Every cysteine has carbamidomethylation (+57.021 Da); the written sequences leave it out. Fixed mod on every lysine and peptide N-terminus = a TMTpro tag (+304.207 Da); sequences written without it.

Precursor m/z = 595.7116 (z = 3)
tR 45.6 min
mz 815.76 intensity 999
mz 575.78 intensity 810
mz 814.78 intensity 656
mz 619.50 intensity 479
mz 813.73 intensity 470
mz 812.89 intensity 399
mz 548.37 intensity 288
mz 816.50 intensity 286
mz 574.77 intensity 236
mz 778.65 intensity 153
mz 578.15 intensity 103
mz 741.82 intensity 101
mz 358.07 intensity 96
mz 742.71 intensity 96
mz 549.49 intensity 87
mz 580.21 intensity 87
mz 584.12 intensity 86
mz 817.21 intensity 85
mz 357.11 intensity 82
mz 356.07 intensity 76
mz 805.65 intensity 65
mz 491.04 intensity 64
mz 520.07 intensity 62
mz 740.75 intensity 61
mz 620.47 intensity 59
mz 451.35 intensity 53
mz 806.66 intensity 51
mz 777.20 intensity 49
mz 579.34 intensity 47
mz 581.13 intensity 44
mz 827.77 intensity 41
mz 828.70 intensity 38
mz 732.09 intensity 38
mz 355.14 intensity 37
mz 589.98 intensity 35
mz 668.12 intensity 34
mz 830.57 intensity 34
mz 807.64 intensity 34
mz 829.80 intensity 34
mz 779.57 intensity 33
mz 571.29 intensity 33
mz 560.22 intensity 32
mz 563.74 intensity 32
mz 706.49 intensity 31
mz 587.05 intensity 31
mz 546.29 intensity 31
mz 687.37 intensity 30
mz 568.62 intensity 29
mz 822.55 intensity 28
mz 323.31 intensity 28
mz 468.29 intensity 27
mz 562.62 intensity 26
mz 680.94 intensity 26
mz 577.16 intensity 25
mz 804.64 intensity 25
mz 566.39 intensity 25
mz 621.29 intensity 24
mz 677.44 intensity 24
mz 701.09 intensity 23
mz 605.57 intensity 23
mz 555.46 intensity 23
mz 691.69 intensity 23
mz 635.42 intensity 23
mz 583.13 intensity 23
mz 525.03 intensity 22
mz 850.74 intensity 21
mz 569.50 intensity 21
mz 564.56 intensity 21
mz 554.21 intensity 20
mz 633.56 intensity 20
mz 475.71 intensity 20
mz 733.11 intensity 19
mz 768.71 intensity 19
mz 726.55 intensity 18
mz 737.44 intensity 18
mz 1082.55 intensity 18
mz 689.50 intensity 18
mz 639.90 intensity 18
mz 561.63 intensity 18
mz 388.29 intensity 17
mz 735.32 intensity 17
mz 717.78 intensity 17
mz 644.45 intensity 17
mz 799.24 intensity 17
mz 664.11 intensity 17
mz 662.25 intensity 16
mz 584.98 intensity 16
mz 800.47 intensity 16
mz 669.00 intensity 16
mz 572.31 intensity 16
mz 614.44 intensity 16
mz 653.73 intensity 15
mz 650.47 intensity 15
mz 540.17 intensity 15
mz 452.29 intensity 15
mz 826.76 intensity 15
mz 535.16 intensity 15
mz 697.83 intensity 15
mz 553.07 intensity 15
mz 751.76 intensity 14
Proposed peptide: SQVWKPK [0.95]
Modifications: only the fixed ones
Chemical formula: C65[13C]21H140N14[15N]6O19
Precursor mass error: -0.0 ppm
Matched intensity: 14%
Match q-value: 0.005
From protein: Methylmalonic aciduria type A protein, mitochondrial (MMAA, Q8IVH4)
Position in protein: 317-323
Protein's organism: Homo sapiens
Order not shown by the fragments: S1-Q2
Labelled peaks: 451.35 y1, 452.29 y1 isotope, 548.37 y2, 549.49 y2 isotope, 584.12 y4 2+, 619.50 b3 or b5 2+, 633.56 y5 2+, 805.65 b4

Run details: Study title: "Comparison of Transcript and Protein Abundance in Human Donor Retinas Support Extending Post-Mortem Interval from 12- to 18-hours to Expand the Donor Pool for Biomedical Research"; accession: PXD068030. Derived from Homo sapiens. Recorded for this sample: material: retina (macular punch inferior to fovea); mixed in multiplex: post-mortem interval 12 h and 18 h, 7 donors; fraction: high pH fraction 40% acetonitrile. The sample was digested using trypsin. Data were collected with CID fragmentation on Orbitrap Eclipse. Fragments were measured at unit resolution, so match them within 0.5 m/z.